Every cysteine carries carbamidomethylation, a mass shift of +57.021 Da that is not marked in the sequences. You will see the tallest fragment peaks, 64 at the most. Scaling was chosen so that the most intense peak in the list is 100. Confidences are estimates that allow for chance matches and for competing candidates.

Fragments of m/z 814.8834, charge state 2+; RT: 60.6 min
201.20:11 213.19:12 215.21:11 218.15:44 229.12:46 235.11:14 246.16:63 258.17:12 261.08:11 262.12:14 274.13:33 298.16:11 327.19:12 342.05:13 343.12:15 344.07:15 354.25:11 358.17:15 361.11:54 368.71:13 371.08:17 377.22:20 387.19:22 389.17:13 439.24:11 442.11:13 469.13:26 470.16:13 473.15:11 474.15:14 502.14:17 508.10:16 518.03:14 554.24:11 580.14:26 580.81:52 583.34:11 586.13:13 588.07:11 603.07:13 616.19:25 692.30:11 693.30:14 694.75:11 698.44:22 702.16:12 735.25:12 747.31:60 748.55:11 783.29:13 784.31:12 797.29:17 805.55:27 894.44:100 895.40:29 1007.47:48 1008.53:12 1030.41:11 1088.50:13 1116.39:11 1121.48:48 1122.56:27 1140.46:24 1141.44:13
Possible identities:
- NMDFNLFMNDIVR, 99%
PTMs: none
Chemical formula: C71H109N19O21S2
Calculated monoisotopic mass: 1627.7487 Da
Error: +2.2 ppm
Matched intensity: 48%
Backbone bonds with an ion: 10 of 12
From protein: Bacilliredoxin BrxB (brxB, P54534)
Protein positions: 2-14
Protein's organism: Bacillus subtilis
Residues the ladder does not order: N1-M2, V12-R13
Peak assignments:
218.15,a_2
246.16,b_2
274.13,y_2
343.12,b_3-H2O
344.07,b_3-NH3
361.11,b_3
387.19,y_3
502.14,y_4
508.10,b_4
616.19,y_5
692.30,y_11++
735.25,b_6
747.31,y_6
894.44,y_7
895.40,y_7 isotope
1007.47,y_8
1008.53,y_8 isotope
1121.48,y_9
1122.56,y_9 isotope

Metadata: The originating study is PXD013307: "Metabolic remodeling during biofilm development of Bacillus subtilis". Species sampled: Bacillus subtilis subsp. subtilis NCIB 3610 = ATCC 6051 = DSM 10. Experimental condition: strain: NCIB 3610; material: pellicle biofilm cells; time: 32 h. Digestion: trypsin. The method of fragmentation was HCD. Low-resolution MS/MS; allow 0.5 m/z on fragment masses.